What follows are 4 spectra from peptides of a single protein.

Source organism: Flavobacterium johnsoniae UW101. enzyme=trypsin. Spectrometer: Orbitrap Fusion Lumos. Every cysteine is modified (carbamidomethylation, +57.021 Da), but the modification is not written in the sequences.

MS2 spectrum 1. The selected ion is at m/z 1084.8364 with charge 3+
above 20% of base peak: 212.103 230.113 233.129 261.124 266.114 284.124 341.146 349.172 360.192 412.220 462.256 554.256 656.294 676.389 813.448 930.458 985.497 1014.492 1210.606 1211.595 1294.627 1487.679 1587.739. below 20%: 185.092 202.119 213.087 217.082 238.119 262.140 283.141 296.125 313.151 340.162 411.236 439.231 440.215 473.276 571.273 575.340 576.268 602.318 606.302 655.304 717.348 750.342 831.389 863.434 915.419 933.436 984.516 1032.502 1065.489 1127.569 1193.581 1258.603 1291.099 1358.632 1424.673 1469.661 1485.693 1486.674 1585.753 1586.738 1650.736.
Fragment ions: y2 +DK 262.14, y3 +S 349.17, y4 +I 462.26, y5 +I 575.34, y6 +T 676.39, y7 +H 813.45, y9 +GN(+0.98) 985.50, y11 +PE 1211.60, y11(2+) 606.30, y12 +M(+15.99) 1358.63, y13 +E 1487.68, y14 +Y 1650.74, b2 +QT 230.11, b9 933.44, b10 +V 1032.50, y11-18 1193.58, y12-64 1294.63, y13-18 1469.66, y14-64 1586.74, b2-18 212.10, b2-17 213.09, b3-18 283.14, b3-17 284.12, b4-18 340.16, b4-17 341.15, b5-18 439.23, b5-17 440.22, b6-18 554.26, b7-18 655.30, b7-17 656.29, b9-18 915.42, b10-18 1014.49, b11-18 1127.57, b14-18 1485.69, b14-17 1486.67, b15-17 1585.75, a2 202.12, int. DT 217.08, int. PY-28 233.13, int. PY 261.12, int. PYV 360.19, int. PYVL 473.28, int. PYVLE 602.32, int. PYVLED 717.35, y14-64 13C 1587.74
Top hit: QTAGVDTPYVLEDNVYEM(+15.99)PEGN(+0.98)HTIISDK - fairly high

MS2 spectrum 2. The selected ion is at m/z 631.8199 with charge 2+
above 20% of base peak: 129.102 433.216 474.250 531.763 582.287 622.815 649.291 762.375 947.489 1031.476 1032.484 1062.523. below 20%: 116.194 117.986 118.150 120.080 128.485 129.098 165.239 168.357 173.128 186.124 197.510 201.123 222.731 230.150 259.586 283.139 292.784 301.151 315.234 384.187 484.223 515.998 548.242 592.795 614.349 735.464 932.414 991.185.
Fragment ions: y4 433.22, y5 +D 548.24, y6 +T 649.29, y7 +L 762.38, y9 +GK 947.49, y9(2+) 474.25, y10 +N(+0.98) 1062.52, y10(2+) 531.76, y11(2+) +T 582.29, b2 +VT 201.12, b6 614.35, a2 173.13, precursor-18(2+) 622.82, int. GK 186.12, int. N(+0.98)GK 301.15
Top hit: VTN(+0.98)GKLTDNSGR - high

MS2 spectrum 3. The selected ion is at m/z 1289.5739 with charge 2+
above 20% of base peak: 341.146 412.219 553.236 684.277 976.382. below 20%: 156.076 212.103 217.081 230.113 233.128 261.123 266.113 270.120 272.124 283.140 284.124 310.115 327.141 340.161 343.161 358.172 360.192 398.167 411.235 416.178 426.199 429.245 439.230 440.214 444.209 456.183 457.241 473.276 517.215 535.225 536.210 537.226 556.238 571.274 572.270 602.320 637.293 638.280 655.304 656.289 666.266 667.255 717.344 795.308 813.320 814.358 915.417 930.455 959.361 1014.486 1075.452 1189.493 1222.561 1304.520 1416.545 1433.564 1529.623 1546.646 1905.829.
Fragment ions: y1 +H 156.08, y2 +N 270.12, y3 +G 327.14, y4 +E 456.18, y5 +P 553.24, y6 +M 684.28, y7 +E 813.32, y8 +Y 976.38, y9 +V 1075.45, y10 +N 1189.49, y11 +D 1304.52, y12 +E 1433.56, y13 +L 1546.65, y16 +PYV 1905.83, b2 +QT 230.11, b4 +AG 358.17, b5 +V 457.24, b6 +D 572.27, y3-17 310.12, y5-18 535.23, y5-17 536.21, y6-18 666.27, y6-17 667.26, y7-18 795.31, y8-17 959.36, y12-17 1416.55, y13-17 1529.62, y14-18(2+) 814.36, b2-18 212.10, b3-18 283.14, b3-17 284.12, b4-18 340.16, b4-17 341.15, b5-18 439.23, b5-17 440.21, b7-18 655.30, b7-17 656.29, b9-18 915.42, b10-18 1014.49, a5 429.25, int. DT 217.08, int. PY-28 233.13, int. PY 261.12, int. GVD 272.12, int. AGVD 343.16, int. PYV 360.19, int. PEGN 398.17, int. PYVL 473.28, int. PYVLE 602.32, int. PYVLED 717.34
Top hit: QTAGVDTPYVLEDNVYEMPEGNH - high

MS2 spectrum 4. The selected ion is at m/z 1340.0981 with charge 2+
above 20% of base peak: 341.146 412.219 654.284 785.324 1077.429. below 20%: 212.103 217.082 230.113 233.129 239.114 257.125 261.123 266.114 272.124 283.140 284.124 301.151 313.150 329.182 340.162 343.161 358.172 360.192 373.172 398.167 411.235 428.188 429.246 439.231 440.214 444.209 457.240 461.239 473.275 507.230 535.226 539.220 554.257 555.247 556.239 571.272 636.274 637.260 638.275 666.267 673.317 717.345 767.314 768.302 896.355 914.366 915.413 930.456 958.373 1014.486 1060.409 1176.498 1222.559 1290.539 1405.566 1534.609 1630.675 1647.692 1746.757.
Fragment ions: y2 +HT 257.13, y4 +GN 428.19, y6 +PE 654.28, y7 +M 785.32, y8 +E 914.37, y9 +Y 1077.43, y10 +V 1176.50, y11 +N 1290.54, y12 +D 1405.57, y13 +E 1534.61, y14 +L 1647.69, y15 +V 1746.76, b2 +QT 230.11, b3 +A 301.15, b4 +G 358.17, b5 +V 457.24, b7 +DT 673.32, y2-18 239.11, y5-18 539.22, y6-18 636.27, y6-17 637.26, y7-18 767.31, y7-17 768.30, y8-18 896.36, y9-17 1060.41, y14-17 1630.68, b2-18 212.10, b3-18 283.14, b3-17 284.12, b4-18 340.16, b4-17 341.15, b5-18 439.23, b5-17 440.21, b6-18 554.26, b9-18 915.41, b10-18 1014.49, a5 429.25, int. DT 217.08, int. PY-28 233.13, int. PY 261.12, int. GVD 272.12, int. TAGV 329.18, int. AGVD 343.16, int. PYV 360.19, int. GVDT 373.17, int. PEGN 398.17, int. TPYV 461.24, int. PYVL 473.28, int. PEGNH 535.23, int. PYVLED 717.35
Top hit: QTAGVDTPYVLEDNVYEMPEGNHT - high

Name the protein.
Hypothetical lipoprotein (Fjoh_0263, A5FNB9).

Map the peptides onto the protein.
VTNGKLTDNSGR (158-169), QTAGVDTPYVLEDNVYEMPEGNH (181-203), QTAGVDTPYVLEDNVYEMPEGNHT (181-204), QTAGVDTPYVLEDNVYEMPEGNHTIISDK (181-209).

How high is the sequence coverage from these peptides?
The peptides cover 41 of the 270 residues, i.e. 15%.